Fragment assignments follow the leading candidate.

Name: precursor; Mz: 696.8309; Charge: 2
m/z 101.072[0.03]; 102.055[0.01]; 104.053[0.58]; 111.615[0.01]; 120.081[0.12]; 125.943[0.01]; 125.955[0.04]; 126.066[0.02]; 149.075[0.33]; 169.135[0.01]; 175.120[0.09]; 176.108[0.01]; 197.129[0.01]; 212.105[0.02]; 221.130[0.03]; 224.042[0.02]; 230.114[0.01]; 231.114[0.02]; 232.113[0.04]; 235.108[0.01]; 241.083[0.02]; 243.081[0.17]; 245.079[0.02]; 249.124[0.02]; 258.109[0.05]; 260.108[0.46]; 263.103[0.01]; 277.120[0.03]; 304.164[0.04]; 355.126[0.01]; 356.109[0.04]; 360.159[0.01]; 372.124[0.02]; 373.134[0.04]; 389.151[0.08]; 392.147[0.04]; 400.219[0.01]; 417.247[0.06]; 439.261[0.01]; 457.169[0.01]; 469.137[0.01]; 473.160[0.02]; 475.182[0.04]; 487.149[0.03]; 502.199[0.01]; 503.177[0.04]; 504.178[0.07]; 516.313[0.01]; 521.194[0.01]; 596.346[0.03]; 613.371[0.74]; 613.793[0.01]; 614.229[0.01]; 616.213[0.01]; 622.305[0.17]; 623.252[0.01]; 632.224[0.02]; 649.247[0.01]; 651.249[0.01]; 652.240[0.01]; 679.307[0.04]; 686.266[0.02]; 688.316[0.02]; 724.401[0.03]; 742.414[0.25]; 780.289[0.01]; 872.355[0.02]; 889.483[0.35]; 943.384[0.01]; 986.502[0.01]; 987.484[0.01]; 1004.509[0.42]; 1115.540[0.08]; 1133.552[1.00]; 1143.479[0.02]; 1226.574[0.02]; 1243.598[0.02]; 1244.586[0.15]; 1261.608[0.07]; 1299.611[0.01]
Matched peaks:
175.120 y1+
304.164 y2+
417.247 y3+
516.313 y4+
613.371 y5+
742.414 y6+
889.483 y7+
1004.509 y8+
1133.552 y9+
1261.608 y10+
260.108 b2+
389.151 b3+
504.178 b4+
651.249 b5+
780.289 b6+
400.219 y3-NH3+
596.346 y5-NH3+
724.401 y6-H2O+
986.502 y8-H2O+
987.484 y8-NH3+
1115.540 y9-H2O+
1243.598 y10-H2O+
1244.586 y10-NH3+
622.305 y10-H2O++
243.081 b2-NH3+
372.124 b3-NH3+
487.149 b4-NH3+
232.113 a2+
623.252 a5+
688.316 precursor-NH3++
169.135 internal PV-CO
197.129 internal PV
230.114 internal QE-CO
235.108 internal DF-CO
245.079 internal ED
249.124 internal FE-CO
258.109 internal QE
263.103 internal DF
277.120 internal FE
392.147 internal EDF
521.194 internal EDFE
101.072 imm Q
102.055 imm E
104.053 imm M
120.081 imm F
Peptide candidates: {"MQEDFEPVLER": "firm"}
PTMs: none | Monoisotopic mass: 1391.6391 Da | Share of listed intensity explained: 85% | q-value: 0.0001

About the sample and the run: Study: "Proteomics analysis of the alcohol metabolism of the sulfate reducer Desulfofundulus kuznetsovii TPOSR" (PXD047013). Sample origin: Desulfofundulus sp. TPOSR. Peptides were generated by digestion with trypsin. Fragmentation was carried out by HCD, with Orbitrap Exploris 480 as the instrument.